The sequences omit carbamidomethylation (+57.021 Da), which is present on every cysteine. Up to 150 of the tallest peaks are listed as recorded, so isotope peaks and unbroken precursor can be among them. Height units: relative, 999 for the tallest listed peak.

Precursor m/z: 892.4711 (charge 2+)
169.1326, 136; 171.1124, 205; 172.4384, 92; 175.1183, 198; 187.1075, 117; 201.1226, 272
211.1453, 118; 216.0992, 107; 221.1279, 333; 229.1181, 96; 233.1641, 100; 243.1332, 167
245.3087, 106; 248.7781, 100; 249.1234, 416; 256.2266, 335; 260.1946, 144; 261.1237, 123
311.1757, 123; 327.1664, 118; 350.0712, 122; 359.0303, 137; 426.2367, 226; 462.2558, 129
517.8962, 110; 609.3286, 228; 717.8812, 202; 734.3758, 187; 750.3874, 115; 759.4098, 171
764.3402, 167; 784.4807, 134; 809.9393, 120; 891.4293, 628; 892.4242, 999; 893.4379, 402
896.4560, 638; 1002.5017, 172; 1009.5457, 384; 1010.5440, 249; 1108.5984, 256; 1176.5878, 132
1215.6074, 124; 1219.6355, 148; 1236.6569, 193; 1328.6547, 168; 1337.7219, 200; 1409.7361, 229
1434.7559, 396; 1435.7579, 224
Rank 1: TFTPTQVLGMVFSDLK
Estimated confidence: high, 99%
Other contenders: n/a
Formula: C82H130N18O24S
Mass error: +2.8 ppm
Intensity explained: 50%
Bond coverage: 11 of 15
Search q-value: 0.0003
Measured neutral mass: 1782.928 Da
Order taken from the database: T1-F2, G9-V11, L15-K16
Assigned peaks: y2 260.19, y4 462.26, y5 609.33, y8 896.46, y9 1009.55, y10 1108.60, y11 1236.66, y12 1337.72, y13 1434.76, y13++ 717.88, b2 249.12, b13 1409.74, y11-NH3 1219.64, y14-H2O++ 759.41, a2 221.13, int LG 171.11, int DL-CO 201.12, int DL 229.12, int PTQ 327.17, int PTQV 426.24, y9 isotope 1010.54, y13 isotope 1435.76

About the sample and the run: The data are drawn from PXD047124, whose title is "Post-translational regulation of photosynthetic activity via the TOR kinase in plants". Taxon: Nicotiana benthamiana. Conditions of this sample: material: leaf; treatment: biotin labelling; time: 30 min; extract: streptavidin enrichment of biotinylated proteins. Digestion was done with trypsin. Instrument: Q Exactive, HCD.